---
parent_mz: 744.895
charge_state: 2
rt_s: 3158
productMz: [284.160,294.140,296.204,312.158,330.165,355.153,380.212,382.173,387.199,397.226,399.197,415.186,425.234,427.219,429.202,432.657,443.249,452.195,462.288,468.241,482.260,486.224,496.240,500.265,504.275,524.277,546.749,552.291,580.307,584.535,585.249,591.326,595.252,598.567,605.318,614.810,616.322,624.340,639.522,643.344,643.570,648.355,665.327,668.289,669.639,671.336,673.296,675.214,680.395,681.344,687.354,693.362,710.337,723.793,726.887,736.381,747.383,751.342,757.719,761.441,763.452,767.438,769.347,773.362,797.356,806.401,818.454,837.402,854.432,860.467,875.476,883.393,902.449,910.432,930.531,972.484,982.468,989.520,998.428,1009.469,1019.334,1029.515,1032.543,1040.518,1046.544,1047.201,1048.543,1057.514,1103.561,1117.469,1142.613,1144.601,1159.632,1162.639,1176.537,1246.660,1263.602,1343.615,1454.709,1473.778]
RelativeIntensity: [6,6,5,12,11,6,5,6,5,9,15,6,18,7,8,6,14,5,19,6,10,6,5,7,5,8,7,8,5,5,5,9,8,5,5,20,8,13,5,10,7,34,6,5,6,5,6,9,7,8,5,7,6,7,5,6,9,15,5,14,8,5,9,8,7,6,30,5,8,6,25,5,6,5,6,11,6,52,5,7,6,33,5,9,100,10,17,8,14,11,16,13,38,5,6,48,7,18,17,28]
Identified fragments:
462.288  y4
591.326  y5 +E
648.355  y6 +G
761.441  y7 +I
818.454  y8 +G
875.476  y9 +G
989.520  y10 +N
1046.544  y11 +G
1159.632  y12 +I
1246.660  y13 +S
330.165  b3 +EIS
443.249  b4 +I
500.265  b5 +G
671.336  b7 +NG
972.484  y10-NH3
1029.515  y11-NH3
1142.613  y12-NH3
312.158  b3-H2O
425.234  b4-H2O
482.260  b5-H2O
710.337  b8-H2O
736.381  p-NH3++
Leading candidate: EISIGNGGIGETTLK (0.99)
Molecular formula: C63H109N17O24
Neutral mass: 1487.775 Da
Residues whose order the peaks leave open: E1-I2, T12-K15

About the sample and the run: Proteins were subjected to digestion with trypsin. Acquisition instrument: timsTOF Pro.